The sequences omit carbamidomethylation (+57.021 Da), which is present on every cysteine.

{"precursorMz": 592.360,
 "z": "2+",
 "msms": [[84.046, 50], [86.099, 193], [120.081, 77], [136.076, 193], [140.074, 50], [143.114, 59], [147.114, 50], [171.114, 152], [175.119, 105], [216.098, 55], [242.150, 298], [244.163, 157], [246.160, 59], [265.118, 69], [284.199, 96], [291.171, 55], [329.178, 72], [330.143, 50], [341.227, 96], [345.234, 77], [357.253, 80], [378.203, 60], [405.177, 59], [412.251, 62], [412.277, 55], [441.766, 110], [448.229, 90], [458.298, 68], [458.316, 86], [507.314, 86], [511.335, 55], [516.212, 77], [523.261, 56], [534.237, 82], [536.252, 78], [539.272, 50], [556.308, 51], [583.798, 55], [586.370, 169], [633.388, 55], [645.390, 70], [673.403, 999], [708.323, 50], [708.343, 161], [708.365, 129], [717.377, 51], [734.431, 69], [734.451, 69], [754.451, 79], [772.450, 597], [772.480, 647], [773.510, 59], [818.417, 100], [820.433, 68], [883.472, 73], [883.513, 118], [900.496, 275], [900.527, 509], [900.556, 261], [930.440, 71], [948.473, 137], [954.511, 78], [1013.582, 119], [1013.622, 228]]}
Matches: {"AVIQVSQIVAR": "99%"}
Share of listed intensity explained: 49%; Cleavages seen: 8 of 10; Source protein: L-xylulose reductase (DCXR, Q7Z4W1); Residues: 110-120; Taxon: Homo sapiens; Observed mass: 1182.705 Da; Residues the ladder does not order: A1-V2, I8-V9
Marked peaks: imm. Q-NH3 84.046 | imm. L/I 86.099 | b2 171.114 | y1 175.119 | internal-SQ 216.098 | internal-IQ 242.150 | y2 246.160 | b3 284.199 | b4 412.251 | y8-H2O^2 441.766 | y4 458.316 | y9^2 507.314 | b5 511.335 | y5 586.370 | y6 673.403 | y7-H2O 754.451 | y7 772.480 | y8-NH3 883.513 | y8 900.527 | y9 1013.622

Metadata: Taxonomy: Homo sapiens. Protease for the digest: trypsin. Acquisition was done on TripleTOF 5600.